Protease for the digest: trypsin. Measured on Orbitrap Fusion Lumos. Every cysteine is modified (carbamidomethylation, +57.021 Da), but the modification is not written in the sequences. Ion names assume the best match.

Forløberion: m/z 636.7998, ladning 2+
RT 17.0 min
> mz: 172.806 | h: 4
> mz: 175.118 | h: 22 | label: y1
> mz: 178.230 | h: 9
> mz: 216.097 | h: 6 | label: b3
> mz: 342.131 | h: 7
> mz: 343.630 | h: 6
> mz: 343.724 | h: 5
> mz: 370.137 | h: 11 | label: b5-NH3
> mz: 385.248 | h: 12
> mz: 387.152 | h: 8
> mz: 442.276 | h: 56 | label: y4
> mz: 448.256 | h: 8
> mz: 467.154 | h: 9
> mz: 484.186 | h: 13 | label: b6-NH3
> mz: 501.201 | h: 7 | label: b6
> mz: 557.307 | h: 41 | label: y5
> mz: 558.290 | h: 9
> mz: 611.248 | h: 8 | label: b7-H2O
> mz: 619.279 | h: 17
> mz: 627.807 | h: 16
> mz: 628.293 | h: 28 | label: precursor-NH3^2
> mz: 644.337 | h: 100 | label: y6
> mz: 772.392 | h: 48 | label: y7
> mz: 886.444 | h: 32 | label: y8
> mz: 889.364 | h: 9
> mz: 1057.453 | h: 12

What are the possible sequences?
1. TGGGNNQSN[Deamidated]GPLR (confidence 0.99)